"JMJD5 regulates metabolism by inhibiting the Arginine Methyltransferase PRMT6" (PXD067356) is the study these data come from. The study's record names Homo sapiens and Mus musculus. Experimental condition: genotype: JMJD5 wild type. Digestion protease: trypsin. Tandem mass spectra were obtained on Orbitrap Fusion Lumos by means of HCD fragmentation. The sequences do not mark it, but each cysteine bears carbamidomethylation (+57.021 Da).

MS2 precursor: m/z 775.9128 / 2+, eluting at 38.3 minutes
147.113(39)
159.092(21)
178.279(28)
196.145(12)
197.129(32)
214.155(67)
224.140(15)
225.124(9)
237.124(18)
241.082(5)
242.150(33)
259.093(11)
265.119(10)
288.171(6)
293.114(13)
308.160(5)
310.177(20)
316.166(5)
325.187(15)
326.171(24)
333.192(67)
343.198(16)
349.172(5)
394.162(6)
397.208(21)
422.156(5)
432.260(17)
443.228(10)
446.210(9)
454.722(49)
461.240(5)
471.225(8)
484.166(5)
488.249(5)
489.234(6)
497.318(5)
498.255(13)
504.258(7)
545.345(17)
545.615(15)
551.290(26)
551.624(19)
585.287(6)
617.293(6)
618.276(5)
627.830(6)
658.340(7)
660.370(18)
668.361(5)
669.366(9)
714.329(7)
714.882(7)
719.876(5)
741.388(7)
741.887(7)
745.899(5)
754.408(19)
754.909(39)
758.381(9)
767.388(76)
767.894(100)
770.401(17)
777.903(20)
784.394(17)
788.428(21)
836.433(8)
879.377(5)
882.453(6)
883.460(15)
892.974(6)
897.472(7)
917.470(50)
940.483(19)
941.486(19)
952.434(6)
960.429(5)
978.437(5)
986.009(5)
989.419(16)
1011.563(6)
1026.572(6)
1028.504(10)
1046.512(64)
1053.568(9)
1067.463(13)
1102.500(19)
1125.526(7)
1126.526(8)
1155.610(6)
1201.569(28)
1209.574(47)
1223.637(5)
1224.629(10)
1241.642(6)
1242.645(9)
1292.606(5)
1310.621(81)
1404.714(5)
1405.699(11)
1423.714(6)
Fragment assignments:
147.11,y1
310.18,y2
397.21,y3
497.32,b4
498.26,y4
668.36,y6
669.37,b6
784.39,b7
882.45,y8
883.46,b8
940.48,b9
941.49,b9 isotope
1053.57,b10
1223.64,b12-H2O
1224.63,b12-NH3
1241.64,b12
1404.71,b13
Putative peptide: (carb)-RALIGDDVGLTSYK (50%)
Observed mass: 1549.811 Da